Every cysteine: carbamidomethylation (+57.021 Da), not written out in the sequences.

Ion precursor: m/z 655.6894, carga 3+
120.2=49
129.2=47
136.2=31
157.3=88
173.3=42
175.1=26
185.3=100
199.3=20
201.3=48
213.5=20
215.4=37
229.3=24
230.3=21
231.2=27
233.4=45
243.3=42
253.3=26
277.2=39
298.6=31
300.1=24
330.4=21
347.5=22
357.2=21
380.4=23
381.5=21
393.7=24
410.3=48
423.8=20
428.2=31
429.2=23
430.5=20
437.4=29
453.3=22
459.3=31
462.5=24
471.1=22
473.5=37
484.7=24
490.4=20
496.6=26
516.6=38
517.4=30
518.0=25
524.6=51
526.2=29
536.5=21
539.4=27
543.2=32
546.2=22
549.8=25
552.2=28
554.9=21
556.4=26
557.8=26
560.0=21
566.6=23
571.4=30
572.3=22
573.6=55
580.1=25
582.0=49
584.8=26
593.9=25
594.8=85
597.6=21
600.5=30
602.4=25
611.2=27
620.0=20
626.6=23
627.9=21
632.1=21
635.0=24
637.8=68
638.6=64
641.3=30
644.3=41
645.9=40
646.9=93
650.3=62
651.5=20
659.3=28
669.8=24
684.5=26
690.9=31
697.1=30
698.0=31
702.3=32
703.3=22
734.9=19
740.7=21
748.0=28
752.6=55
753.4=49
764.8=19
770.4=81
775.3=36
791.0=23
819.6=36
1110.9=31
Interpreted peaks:
819.6 → y7
582.0 → y10^2+ +PFV
645.9 → y11^2+ +K
524.6 → b9^2+
752.6 → b13^2+
129.2 → y1-H2O
120.2 → imm F
Call: ALIEFTKPFVEEVISDK
Match confidence: probable, 90%
Also possible: none in contention
Precursor error: -2.2 ppm
Bonds covered: 5 of 16
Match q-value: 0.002
Residues the ladder does not order: A1-T6, P8-F9, E11-V13, I14-K17

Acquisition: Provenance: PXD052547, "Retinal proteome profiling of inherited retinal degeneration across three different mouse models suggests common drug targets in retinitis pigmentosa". The sample is from Mus musculus. Recorded for this sample: material: retina; genotype: RhoP23H/WT heterozygous; health: retinitis pigmentosa model (autosomal dominant). For digestion, trypsin was used. MS/MS on Orbitrap Fusion Lumos, fragmentation by HCD. Fragment tolerance: 0.5 m/z.